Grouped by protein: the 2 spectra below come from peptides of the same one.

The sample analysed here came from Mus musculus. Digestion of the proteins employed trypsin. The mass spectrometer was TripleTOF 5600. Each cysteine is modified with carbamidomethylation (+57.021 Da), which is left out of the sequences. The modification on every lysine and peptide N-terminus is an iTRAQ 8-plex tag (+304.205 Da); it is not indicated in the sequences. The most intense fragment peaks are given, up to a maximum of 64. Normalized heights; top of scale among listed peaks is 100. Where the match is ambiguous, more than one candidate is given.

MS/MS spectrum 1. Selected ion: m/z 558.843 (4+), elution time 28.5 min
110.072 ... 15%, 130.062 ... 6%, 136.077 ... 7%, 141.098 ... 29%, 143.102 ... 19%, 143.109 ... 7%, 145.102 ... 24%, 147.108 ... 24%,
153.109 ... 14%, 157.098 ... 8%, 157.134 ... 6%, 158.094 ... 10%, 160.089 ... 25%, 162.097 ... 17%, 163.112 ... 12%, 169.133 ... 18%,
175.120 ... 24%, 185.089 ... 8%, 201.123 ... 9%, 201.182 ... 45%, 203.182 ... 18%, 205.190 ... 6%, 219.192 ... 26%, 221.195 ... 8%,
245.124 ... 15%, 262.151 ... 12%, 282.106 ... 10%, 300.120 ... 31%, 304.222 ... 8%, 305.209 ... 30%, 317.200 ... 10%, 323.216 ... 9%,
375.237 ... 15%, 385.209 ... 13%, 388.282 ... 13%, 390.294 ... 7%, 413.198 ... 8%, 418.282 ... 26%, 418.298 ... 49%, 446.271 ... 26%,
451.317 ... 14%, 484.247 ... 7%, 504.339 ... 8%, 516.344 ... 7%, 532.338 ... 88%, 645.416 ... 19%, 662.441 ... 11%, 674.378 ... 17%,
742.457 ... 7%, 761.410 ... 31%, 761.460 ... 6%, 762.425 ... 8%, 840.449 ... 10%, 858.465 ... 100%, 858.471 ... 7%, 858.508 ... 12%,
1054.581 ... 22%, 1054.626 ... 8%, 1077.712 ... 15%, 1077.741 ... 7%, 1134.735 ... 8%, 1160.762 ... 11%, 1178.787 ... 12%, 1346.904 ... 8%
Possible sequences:
1. LNLKTPVPSDIAISR: high, 99%
Explained peaks:
- internal PS-CO, 157.098
- y1-NH3, 158.094
- y1, 175.120
- internal PS, 185.089
- internal IS, 201.123
- y2-NH3, 245.124
- y2, 262.151
- internal PSD-H2O, 282.106
- internal PSD, 300.120
- tag ion, 305.209
- y3, 375.237
- a1, 390.294
- b1, 418.298
- y4, 446.271
- a2, 504.339
- b2, 532.338
- b3, 645.416
- y6, 674.378
- y7, 761.410
- y8-H2O, 840.449
- y8, 858.465
- y10, 1054.581
- b4, 1077.712
- b5-H2O, 1160.762
- b5, 1178.787

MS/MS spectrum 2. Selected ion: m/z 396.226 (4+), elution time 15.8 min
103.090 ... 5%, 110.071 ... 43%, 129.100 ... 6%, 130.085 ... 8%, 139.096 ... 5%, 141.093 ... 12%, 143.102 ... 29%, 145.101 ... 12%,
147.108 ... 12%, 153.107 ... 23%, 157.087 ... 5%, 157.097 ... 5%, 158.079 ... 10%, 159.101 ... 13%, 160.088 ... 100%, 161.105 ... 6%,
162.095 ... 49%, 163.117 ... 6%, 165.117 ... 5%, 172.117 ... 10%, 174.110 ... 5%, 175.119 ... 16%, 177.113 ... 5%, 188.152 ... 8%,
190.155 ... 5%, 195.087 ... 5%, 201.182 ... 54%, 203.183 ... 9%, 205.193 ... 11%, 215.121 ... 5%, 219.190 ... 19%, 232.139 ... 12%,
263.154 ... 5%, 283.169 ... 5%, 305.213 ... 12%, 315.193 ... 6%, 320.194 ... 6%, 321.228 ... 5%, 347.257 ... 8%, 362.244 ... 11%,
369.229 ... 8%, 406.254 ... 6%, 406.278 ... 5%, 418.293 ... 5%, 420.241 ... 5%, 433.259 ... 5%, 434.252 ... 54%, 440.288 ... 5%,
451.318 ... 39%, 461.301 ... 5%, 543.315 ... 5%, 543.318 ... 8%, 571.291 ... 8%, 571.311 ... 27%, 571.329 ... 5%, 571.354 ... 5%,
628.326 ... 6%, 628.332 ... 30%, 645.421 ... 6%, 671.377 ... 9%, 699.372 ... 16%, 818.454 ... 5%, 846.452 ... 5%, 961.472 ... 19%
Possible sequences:
1. EHGAFDAVK: high, 99%
Explained peaks:
- imm. H, 110.071
- tag ion, 305.213
- a1, 406.254
- y5-H2O++, 433.259
- b1, 434.252
- y1, 451.318
- a2, 543.318
- b2, 571.311
- b3, 628.332
- a4, 671.377
- b4, 699.372
- b5, 846.452
- b6, 961.472

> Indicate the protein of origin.
C-1-tetrahydrofolate synthase, cytoplasmic (Mthfd1, Q922D8).

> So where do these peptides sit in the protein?
LNLKTPVPSDIAISR (310-324), EHGAFDAVK (776-784).

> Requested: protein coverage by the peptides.
Residues covered: 24; residues in the protein: 935; coverage: 3%.